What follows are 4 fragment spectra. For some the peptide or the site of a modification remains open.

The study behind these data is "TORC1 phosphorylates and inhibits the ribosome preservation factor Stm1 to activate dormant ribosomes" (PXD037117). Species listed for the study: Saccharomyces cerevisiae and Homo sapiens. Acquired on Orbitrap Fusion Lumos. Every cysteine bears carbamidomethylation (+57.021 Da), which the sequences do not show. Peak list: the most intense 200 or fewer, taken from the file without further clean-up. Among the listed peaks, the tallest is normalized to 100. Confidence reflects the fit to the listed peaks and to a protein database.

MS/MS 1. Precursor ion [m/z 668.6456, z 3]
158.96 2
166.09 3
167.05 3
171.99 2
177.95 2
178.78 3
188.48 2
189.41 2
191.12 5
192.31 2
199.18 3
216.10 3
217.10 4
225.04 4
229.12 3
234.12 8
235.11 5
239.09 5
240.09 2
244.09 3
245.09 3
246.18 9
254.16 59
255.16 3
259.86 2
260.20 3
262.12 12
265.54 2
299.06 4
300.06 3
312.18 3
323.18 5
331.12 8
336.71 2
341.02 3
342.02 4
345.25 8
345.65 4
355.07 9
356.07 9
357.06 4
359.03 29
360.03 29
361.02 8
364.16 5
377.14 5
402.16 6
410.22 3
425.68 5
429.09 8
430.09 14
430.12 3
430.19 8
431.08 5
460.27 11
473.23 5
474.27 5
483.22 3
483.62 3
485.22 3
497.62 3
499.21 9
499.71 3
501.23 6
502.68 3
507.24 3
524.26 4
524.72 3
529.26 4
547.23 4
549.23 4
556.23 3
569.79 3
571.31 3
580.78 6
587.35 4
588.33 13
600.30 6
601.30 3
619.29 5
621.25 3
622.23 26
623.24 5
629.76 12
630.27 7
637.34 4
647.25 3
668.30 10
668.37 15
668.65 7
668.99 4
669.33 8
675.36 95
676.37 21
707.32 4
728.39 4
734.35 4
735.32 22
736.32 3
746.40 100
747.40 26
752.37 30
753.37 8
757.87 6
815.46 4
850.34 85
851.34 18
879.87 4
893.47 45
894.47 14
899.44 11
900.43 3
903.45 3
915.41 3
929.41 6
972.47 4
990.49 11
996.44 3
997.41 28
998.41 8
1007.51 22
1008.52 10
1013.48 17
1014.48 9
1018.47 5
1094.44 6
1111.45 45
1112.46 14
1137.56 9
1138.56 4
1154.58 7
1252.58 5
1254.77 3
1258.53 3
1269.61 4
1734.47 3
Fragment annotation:
246.18	y2 +VK
345.25	y3 +V
460.27	y4 +D
588.33	y5 +Q
675.36	y6 +S
746.40	y7 +A
893.47	y8 +F
1007.51	y9 +N
1154.58	y10 +F
1269.61	y11 +D
254.16	b2 +RP
622.23	b5 +S(+79.97)SN
735.32	b6 +L
850.34	b7 +D
425.68	b7 2+
997.41	b8 +F
499.21	b8 2+
1111.45	b9 +N
556.23	b9 2+
1258.53	b10 +F
629.76	b10 2+
879.87	b15 2+
929.41	b16 2+ +V
571.31	y5-NH3
728.39	y7-H2O
990.49	y9-NH3
1137.56	y10-NH3
1252.58	y11-NH3
915.41	y16-H2O 2+
323.18	b3-H3PO4
410.22	b4-H3PO4
524.26	b5-H3PO4
637.34	b6-H3PO4
752.37	b7-H3PO4
899.44	b8-H3PO4
1013.48	b9-H3PO4
507.24	b9-H3PO4 2+
547.23	b9-H2O 2+
580.78	b10-H3PO4 2+
621.25	b10-NH3 2+
707.32	a6
668.65	precursor 3+
216.10	int(SQ)
229.12	int(LD)
234.12	int(FN-CO)
244.09	int(QD)
262.12	int(FN)
331.12	int(SQD)
377.14	int(DFN)
402.16	int(ASQD)
430.19	int(SNLD)
255.16	b2 13C
499.71	b8 2+ 13C
623.24	b5 13C
630.27	b10 2+ 13C
668.99	precursor 3+ 13C
669.33	precursor 3+ 13C2
676.37	y6 13C
736.32	b6 13C
747.40	y7 13C
753.37	b7-H3PO4 13C
851.34	b7 13C
894.47	y8 13C
900.43	b8-H3PO4 13C
998.41	b8 13C
1008.52	y9 13C
1014.48	b9-H3PO4 13C
1112.46	b9 13C
1138.56	y10-NH3 13C
What it could be:
1. RPS(+79.97)SNLDFNFASQDVVK (confidence 0.70)
2. RPSS(+79.97)NLDFNFASQDVVK (confidence 0.25)
Positional isomers that this scan does not fully resolve.
Measured neutral mass: 2002.915 Da

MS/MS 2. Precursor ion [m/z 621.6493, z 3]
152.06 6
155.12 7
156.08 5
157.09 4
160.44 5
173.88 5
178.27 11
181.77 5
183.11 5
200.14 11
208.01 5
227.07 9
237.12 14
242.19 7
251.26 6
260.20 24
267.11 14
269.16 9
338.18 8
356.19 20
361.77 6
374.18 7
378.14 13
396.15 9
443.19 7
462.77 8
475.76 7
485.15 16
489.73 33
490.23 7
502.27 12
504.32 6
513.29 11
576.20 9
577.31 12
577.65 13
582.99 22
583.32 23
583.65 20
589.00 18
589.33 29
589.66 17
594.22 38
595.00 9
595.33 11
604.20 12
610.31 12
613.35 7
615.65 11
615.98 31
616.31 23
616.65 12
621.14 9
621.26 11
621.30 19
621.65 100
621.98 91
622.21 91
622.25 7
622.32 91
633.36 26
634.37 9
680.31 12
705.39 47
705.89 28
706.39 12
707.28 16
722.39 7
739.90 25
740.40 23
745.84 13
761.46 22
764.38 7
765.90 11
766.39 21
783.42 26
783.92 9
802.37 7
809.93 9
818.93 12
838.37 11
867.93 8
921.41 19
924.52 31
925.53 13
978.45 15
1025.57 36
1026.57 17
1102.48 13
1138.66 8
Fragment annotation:
260.20	y2 +LK
504.32	y4 +MI
633.36	y5 +E
761.46	y6 +K
924.52	y7 +Y
462.77	y7 2+
1025.57	y8 +T
513.29	y8 2+
1138.66	y9 +L
613.35	y10 2+ +S
705.39	y12 2+ +PS
867.93	y15 2+ +ASS(+79.97)
200.14	b2 +KA
838.37	b8
1102.48	b10 +TY
680.31	b12 2+ +KE
745.84	b13 2+ +M
802.37	b14 2+ +I
242.19	y2-H2O
739.90	y13-H3PO4 2+
783.42	y14-H3PO4 2+
818.93	y15-H3PO4 2+
183.11	b2-NH3
269.16	b3-H2O
356.19	b4-H3PO4
267.11	b5-H2O 2+
707.28	b7-H2O
921.41	b9-H2O
809.93	b15-H3PO4 2+
589.00	precursor-H3PO4 3+
615.65	precursor-H2O 3+
615.98	precursor-NH3 3+
621.65	precursor 3+
374.18	int(EMI)
502.27	int(KEMI)
589.33	precursor-H3PO4 3+ 13C
589.66	precursor-H3PO4 3+ 13C2
616.31	precursor-NH3 3+ 13C
616.65	precursor-NH3 3+ 13C2
621.98	precursor 3+ 13C
622.32	precursor 3+ 13C2
634.37	y5 13C
705.89	y12 2+ 13C
706.39	y12 2+ 13C2
740.40	y13-H3PO4 2+ 13C
783.92	y14-H3PO4 2+ 13C
925.53	y7 13C
1026.57	y8 13C
What it could be:
1. KASS(+79.97)PSSLTYKEMILK (confidence 0.95)
2. KAS(+79.97)SPSSLTYKEMILK (confidence 0.05)
Positional isomers that this scan does not fully resolve.
Theoretical neutral mass: 1861.9261 Da; Error: +0.0 ppm; Share of listed intensity explained: 64%; Backbone bonds with an ion: 12 of 15; Measured neutral mass: 1861.926 Da; Order not shown by the fragments: S3-S4, P5-S6, L15-K16

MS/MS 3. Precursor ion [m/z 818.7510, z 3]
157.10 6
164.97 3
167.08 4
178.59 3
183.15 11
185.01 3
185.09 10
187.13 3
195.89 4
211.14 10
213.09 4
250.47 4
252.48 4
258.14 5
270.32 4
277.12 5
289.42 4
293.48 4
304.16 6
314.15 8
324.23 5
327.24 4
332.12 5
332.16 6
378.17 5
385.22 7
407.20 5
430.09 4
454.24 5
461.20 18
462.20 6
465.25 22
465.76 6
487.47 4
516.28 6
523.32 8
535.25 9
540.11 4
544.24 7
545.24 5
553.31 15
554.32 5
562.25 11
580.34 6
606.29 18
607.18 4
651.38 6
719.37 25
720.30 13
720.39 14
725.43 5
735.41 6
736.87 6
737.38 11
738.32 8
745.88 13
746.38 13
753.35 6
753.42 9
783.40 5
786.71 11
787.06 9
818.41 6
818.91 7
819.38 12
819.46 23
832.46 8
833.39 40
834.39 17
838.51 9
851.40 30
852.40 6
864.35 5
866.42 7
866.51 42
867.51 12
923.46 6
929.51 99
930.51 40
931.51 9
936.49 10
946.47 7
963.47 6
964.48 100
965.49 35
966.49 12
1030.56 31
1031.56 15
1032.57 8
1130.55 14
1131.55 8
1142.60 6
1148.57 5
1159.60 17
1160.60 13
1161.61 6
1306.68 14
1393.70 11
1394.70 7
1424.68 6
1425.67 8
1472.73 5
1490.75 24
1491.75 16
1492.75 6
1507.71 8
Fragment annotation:
407.20	y3 +MEK
535.25	y4 +Q
606.29	y5 +A
719.37	y6 +L
832.46	y7 +I
929.51	y8 +P
1030.56	y9 +T
1159.60	y10 +E
1306.68	y11 +F
1393.70	y12 +S
1490.75	y13 +P
745.88	y13 2+
385.22	b3 +RLD
738.32	b6 +S(+79.97)VS
851.40	b7 +I
964.48	b8 +L
1148.57	b10 +PS
1424.68	b12 +FE
258.14	y2-H2O
1472.73	y13-H2O
736.87	y13-H2O 2+
454.24	b4-H3PO4
553.31	b5-H3PO4
720.30	b6-H2O
753.42	b7-H3PO4
833.39	b7-H2O
866.51	b8-H3PO4
946.47	b8-H2O
1130.55	b10-H2O
1507.71	b13-H2O
936.49	a8
157.10	int(PS-CO)
167.08	int(PS-H2O)
183.15	int(LP-CO)
185.09	int(PS)
211.14	int(LP)
277.12	int(FE)
314.15	int(PSF-H2O)
324.23	int(ILP)
332.16	int(PSF)
378.17	int(FET)
461.20	int(PSFE)
523.32	int(PILAQ)
562.25	int(PSFET)
462.20	int(PSFE) 13C
554.32	b5-H3PO4 13C
746.38	y13 2+ 13C
834.39	b7-H2O 13C
852.40	b7 13C
867.51	b8-H3PO4 13C
930.51	y8 13C
931.51	y8 13C2
965.49	b8 13C
966.49	b8 13C2
1031.56	y9 13C
1032.57	y9 13C2
1131.55	b10-H2O 13C
1160.60	y10 13C
1161.61	y10 13C2
1394.70	y12 13C
1425.67	b12 13C
1491.75	y13 13C
1492.75	y13 13C2
What it could be:
1. RLDS(+79.97)VSILPSFETPILAQMEK (confidence 0.99)
Theoretical neutral mass: 2453.2277 Da; Error: +1.4 ppm; Share of listed intensity explained: 77%; Backbone bonds with an ion: 14 of 20; Measured neutral mass: 2453.231 Da; Order not shown by the fragments: R1-D3, S4-S6, M19-K21

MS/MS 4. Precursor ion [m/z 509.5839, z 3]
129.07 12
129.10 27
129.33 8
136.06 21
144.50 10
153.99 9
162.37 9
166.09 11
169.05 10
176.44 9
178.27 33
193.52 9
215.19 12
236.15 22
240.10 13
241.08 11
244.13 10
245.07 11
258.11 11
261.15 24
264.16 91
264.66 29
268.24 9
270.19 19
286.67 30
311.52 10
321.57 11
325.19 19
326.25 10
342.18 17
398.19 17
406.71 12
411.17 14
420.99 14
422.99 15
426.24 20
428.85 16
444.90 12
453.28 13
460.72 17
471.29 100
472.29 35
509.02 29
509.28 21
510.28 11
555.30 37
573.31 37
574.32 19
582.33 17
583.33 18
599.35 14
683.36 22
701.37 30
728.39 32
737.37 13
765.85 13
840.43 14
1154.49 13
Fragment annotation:
261.15	y2 +NK
471.29	y4 +PL
236.15	y4 2+
599.35	y5 +Q
728.39	y6 +E
270.19	b2 +RI
129.10	y1-H2O
244.13	y2-NH3
453.28	y4-H2O
582.33	y5-NH3
426.24	b4-H3PO4
573.31	b5-H3PO4
701.37	b6-H3PO4
325.19	int(PLN)
472.29	y4 13C
574.32	b5-H3PO4 13C
What it could be:
1. RISS(+79.97)FQEQPLNK (confidence 0.55)
2. RIS(+79.97)SFQEQPLNK (confidence 0.45)
Positional isomers that this scan does not fully resolve.
Measured neutral mass: 1525.730 Da